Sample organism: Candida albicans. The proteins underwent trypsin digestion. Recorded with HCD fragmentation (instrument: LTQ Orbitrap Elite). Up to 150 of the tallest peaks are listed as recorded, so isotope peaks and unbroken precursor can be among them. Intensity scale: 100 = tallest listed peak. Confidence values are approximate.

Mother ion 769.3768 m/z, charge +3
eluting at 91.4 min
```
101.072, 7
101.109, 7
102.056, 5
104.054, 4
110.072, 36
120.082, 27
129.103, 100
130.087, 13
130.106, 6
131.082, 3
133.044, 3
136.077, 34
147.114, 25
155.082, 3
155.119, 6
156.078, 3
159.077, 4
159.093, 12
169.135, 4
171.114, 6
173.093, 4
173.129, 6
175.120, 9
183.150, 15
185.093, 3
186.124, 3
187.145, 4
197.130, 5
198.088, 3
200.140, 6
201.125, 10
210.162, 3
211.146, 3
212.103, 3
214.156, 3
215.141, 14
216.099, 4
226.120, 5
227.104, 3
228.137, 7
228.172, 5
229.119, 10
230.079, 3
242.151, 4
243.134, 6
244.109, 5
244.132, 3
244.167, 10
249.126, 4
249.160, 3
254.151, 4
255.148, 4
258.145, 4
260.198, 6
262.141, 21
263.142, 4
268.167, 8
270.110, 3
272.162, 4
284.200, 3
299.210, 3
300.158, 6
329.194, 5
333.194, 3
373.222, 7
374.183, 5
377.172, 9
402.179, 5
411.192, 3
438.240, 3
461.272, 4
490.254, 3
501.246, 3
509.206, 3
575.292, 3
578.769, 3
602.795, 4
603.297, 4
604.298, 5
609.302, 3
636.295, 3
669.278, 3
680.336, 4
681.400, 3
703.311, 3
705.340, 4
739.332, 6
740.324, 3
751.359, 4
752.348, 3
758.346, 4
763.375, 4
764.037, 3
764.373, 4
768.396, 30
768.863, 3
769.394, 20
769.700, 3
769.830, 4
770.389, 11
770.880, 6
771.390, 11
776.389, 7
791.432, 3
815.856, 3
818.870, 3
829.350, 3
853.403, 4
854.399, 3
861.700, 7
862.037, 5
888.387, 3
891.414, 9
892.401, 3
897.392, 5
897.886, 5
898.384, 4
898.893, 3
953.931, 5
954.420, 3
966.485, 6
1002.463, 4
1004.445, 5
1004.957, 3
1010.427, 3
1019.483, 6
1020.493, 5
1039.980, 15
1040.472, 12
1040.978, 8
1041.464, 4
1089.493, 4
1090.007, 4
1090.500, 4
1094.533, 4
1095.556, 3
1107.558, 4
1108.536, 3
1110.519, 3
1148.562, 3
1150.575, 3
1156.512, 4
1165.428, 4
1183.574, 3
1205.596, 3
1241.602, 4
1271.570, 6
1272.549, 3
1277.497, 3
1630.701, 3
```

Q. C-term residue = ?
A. Lysine, written K.

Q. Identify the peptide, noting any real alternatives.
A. KVATLYDMIDHQDATNLDDK [confident]

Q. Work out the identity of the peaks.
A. 101.07: immonium Q | 101.11: a1 | 104.05: immonium M | 110.07: immonium H | 129.10: y1-H2O | 130.09: y1-NH3 | 130.11: y1-H2O iso1 | 136.08: immonium Y | 147.11: y1 | 210.16: b2-H2O | 211.15: b2-NH3 | 228.17: b2 | 244.13: y2-H2O | 254.15: int VAT-H2O | 262.14: y2 | 263.14: y2 iso1 | 272.16: int VAT | 299.21: b3 | 377.17: y3 | 490.25: y4 | 578.77: y10++ | 604.30: y5 | 636.30: y11++ | 705.34: y6 | 758.35: y13++ | 763.38: precursor-H2O+++ | 776.39: y7 | 791.43: b7 | 815.86: y14++ | 888.39: y15-H2O++ | 891.41: y8 | 897.39: y15++ | 897.89: y15++ iso1 | 898.38: y15++ iso2 | 898.89: y15++ iso3 | 953.93: y16++ | 1002.46: y9-NH3 | 1004.45: y17++ | 1019.48: y9 | 1020.49: y9 iso1 | 1039.98: y18++ | 1040.47: y18++ iso1 | 1040.98: y18++ iso2 | 1089.49: y19++ | 1150.58: b10 | 1156.51: y10 | 1271.57: y11 | 1630.70: y14

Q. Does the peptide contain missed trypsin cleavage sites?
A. After K1; 1 in total.